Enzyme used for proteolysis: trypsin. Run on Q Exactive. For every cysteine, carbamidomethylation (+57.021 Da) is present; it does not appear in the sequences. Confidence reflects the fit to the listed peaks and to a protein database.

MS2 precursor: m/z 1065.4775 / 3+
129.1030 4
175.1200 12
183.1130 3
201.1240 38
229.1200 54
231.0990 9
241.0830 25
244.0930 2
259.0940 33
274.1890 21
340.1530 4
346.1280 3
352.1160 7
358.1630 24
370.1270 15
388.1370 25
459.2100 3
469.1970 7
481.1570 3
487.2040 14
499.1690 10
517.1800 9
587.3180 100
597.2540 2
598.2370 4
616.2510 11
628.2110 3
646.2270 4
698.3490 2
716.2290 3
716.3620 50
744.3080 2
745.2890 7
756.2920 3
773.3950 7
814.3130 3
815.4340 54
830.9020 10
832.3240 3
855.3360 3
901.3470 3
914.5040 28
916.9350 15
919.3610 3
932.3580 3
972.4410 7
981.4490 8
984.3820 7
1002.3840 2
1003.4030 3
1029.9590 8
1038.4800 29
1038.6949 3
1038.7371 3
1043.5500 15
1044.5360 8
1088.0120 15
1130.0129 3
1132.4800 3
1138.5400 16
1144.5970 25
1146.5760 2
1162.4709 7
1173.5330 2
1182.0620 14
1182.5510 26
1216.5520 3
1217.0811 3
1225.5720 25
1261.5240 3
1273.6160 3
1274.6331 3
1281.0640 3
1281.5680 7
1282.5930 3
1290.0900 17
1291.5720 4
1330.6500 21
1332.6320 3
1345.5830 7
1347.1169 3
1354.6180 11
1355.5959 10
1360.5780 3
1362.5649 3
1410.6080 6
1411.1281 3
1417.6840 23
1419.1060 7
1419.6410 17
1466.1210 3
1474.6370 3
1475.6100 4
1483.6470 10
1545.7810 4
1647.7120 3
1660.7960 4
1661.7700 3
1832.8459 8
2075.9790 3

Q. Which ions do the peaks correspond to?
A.
m/z 175.1200: y1+
m/z 274.1890: y2+
m/z 587.3180: y5+
m/z 716.3620: y6+
m/z 815.4340: y7+
m/z 914.5040: y8+
m/z 1043.5500: y9+
m/z 1144.5970: y10+
m/z 1273.6160: y11+
m/z 1330.6500: y12+
m/z 1417.6840: y13+
m/z 1545.7810: y14+
m/z 773.3950: y14++
m/z 1660.7960: y15+
m/z 830.9020: y15++
m/z 1832.8459: y17+
m/z 916.9350: y17++
m/z 981.4490: y18++
m/z 2075.9790: y19+
m/z 1038.4800: y19++
m/z 1088.0120: y20++
m/z 1138.5400: y21++
m/z 1182.0620: y22++
m/z 1225.5720: y23++
m/z 1290.0900: y24++
m/z 1354.6180: y25++
m/z 1483.6470: y27++
m/z 229.1200: b2+
m/z 358.1630: b3+
m/z 487.2040: b4+
m/z 616.2510: b5+
m/z 745.2890: b6+
m/z 832.3240: b7+
m/z 919.3610: b8+
m/z 1362.5649: b12+
m/z 698.3490: y6-H2O+
m/z 972.4410: y18-H2O++
m/z 1029.9590: y19-NH3++
m/z 1130.0129: y21-NH3++
m/z 1173.5330: y22-NH3++
m/z 1216.5520: y23-H2O++
m/z 1281.0640: y24-H2O++
m/z 1281.5680: y24-NH3++
m/z 1345.5830: y25-H2O++
m/z 1410.6080: y26-NH3++
m/z 1474.6370: y27-H2O++
m/z 340.1530: b3-H2O+
m/z 469.1970: b4-H2O+
m/z 598.2370: b5-H2O+
m/z 814.3130: b7-H2O+
m/z 901.3470: b8-H2O+
m/z 1002.3840: b9-H2O+
m/z 201.1240: a2+
m/z 459.2100: a4+
m/z 231.0990: internal-ET
m/z 241.0830: internal-EE-H2O
m/z 244.0930: internal-NE
m/z 259.0940: internal-EE
m/z 346.1280: internal-EES
m/z 370.1270: internal-EEE-H2O
m/z 388.1370: internal-EEE
m/z 517.1800: internal-EEEE

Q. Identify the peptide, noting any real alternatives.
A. VEEEEESSTVNEGDDKSGETEVVEPSEVR
Chance of being right: 99%

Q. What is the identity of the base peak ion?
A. The peak at m/z 587.3180 is y5+: the last 5 residues (PSEVR), charge 1+.